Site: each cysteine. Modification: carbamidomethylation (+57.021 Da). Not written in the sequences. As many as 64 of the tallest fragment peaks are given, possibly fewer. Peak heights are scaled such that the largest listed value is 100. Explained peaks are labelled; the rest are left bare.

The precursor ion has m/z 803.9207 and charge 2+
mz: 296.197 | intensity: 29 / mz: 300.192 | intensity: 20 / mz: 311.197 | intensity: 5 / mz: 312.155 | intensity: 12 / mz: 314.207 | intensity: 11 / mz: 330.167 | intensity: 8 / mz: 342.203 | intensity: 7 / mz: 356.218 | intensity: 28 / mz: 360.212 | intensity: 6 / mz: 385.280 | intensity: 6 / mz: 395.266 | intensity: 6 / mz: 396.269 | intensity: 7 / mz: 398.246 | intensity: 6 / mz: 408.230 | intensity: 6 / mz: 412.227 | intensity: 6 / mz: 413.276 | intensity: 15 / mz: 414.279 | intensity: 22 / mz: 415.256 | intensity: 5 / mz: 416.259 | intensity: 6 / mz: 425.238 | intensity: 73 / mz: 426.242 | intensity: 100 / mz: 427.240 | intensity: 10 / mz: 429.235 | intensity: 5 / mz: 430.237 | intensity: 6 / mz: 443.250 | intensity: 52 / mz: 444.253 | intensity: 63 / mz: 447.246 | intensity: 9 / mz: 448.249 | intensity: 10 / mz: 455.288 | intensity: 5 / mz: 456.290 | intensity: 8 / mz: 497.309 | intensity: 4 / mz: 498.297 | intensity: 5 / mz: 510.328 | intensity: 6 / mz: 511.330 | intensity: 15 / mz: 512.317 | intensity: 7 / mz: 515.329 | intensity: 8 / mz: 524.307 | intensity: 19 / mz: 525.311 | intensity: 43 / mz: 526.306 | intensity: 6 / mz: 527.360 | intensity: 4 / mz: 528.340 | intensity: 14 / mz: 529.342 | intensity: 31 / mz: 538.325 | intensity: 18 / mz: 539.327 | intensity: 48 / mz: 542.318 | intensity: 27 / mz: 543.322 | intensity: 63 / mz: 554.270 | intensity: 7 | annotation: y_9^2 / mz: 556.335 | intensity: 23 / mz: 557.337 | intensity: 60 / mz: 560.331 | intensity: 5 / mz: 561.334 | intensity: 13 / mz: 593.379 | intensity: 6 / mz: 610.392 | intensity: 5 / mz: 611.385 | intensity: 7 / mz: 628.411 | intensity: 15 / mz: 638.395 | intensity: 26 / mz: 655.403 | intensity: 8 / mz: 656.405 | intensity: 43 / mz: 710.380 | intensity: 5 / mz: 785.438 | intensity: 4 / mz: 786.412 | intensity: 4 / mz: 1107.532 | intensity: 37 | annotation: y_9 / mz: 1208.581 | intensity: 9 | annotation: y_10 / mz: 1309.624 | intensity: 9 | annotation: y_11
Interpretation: LALTTPDIYDTVER
ID confidence: possible, 55%
Competing matches: anything else, possible, 45%
Observed mass: 1605.827 Da

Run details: organism=Myxococcus xanthus. Experimental condition: material: cells; treatment: biotin 100 µM and cephalexin 35 µg/ml; time: 4 h; medium: 1% CTT liquid medium; extract: streptavidin enrichment of biotinylated proteins, on-bead tryptic digest. The digestion used trypsin. The peptide ions were fragmented by HCD; the mass spectrometer was Orbitrap Exploris 480.